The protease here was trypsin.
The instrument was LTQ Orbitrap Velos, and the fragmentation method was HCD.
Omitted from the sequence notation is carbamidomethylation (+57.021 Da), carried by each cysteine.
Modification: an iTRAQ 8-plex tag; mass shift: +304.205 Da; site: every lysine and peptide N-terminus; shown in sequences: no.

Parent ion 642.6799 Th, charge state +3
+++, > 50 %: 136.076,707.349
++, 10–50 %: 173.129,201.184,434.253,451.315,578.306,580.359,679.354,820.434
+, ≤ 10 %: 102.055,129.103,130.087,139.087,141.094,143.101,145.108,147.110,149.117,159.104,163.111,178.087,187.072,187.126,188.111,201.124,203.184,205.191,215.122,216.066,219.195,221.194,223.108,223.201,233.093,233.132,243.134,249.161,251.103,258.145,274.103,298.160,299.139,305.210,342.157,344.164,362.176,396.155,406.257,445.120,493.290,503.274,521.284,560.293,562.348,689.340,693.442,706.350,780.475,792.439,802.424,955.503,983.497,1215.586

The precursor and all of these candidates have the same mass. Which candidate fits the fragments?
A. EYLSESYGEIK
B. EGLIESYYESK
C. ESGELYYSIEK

Answer: C
Looking at matched b and y ions, we get 3 for A, 2 for B and 10 for C.

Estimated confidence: 99%
Peak labels:
Y immonium: 136.076
b4: 707.349
b5: 820.434
b1: 434.253
y1: 451.315
y2: 580.359
a4: 679.354
internal SI-CO: 173.129
b3: 578.306
b6: 983.497
a5: 792.439
y2-H2O: 562.348
b2: 521.284
y4: 780.475
a6: 955.503
cleaved tag: 305.210
y3: 693.442
b3-H2O: 560.293
E immonium: 102.055
internal YS: 251.103
internal YS-CO: 223.108
b4-H2O: 689.340
b2-H2O: 503.274
internal YS-H2O: 233.093
internal SI: 201.124
b5-H2O: 802.424
a1: 406.257
b8-H2O: 1215.586
a2: 493.290
internal GE: 187.072
internal EL: 243.134
internal SGE: 274.103